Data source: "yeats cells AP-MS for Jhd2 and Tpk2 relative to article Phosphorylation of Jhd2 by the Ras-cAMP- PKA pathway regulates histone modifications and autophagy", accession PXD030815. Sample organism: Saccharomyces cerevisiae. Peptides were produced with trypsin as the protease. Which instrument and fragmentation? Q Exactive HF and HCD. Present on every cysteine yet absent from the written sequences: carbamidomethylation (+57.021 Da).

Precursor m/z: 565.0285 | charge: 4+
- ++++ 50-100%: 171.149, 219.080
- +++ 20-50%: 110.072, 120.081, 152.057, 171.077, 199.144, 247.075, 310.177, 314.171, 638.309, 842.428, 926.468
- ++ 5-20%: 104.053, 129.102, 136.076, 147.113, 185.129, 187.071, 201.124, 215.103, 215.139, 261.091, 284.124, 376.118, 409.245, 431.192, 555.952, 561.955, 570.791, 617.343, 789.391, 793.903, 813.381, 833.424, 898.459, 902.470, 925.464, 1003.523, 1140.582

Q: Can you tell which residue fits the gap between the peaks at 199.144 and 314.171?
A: Taking the difference yields 115.027, in agreement with aspartate (D), residue mass 115.027.

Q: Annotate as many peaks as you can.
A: 147.113 -> y1; 310.177 -> y2; 409.245 -> y3; 617.343 -> y5; 789.391 -> y7; 902.470 -> y8; 1003.523 -> y9; 1140.582 -> y10; 570.791 -> y10^2+; 793.903 -> y14^2+; 842.428 -> y15^2+; 561.955 -> y15^3+; 199.144 -> b2; 314.171 -> b3; 129.102 -> y1-18; 833.424 -> y15-18^2+; 171.149 -> a2; 187.071 -> int(GE); 215.103 -> int(VD); 215.139 -> int(TL); 219.080 -> int(DM-28); 247.075 -> int(DM); 261.091 -> int(ME); 284.124 -> int(EPG); 376.118 -> int(DME); 431.192 -> int(PGEF); 104.053 -> immonium M; 110.072 -> immonium H; 120.081 -> immonium F; 136.076 -> immonium Y

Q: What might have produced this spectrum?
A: VVDMEPGEFIHTLGDAHVYK
Certainty: very high, 99%